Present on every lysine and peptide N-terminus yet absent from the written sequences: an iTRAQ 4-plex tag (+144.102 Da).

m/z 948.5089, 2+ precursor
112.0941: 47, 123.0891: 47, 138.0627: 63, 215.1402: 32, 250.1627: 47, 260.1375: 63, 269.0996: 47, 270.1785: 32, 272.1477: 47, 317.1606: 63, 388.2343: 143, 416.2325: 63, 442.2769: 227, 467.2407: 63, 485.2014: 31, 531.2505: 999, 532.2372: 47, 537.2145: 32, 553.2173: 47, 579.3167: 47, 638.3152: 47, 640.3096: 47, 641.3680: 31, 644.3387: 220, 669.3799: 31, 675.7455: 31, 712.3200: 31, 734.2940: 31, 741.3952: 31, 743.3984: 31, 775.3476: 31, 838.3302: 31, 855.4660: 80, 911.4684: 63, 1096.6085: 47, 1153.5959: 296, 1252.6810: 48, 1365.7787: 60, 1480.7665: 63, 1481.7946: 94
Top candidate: DGVDLVGGPSWQVPLGR, probability 0.99
Theoretical neutral mass: 1895.0023 Da
Source protein: Peroxidase (COLO4_33603, A0A1R3GSD2)
Neutral mass: 1895.003 Da
Matched peaks: 531.2505 b4, 1153.5959 y11, 442.2769 y4, 644.3387 b5, 388.2343 a3, 855.4660 y7, 260.1375 b1, 1480.7665 y14, 317.1606 b2, 416.2325 b3, 1365.7787 y13, 1252.6810 y12, 1096.6085 y10, 270.1785 int LVG, 669.3799 y6, 743.3984 b6

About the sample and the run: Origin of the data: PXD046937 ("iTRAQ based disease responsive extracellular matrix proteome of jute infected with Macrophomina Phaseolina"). The origin of the sample is Corchorus olitorius. Conditions of this sample: run type: fraction series; material: seedling extracellular matrix; extract: CaCl2-extracted cell wall proteins; itraq mix: uninfected control (114), Macrophomina phaseolina infected 24 h (115), 48 h (116), 96 h (117); fraction: SCX fraction 6. The proteins were cleaved with trypsin. The instrument was TripleTOF 6600.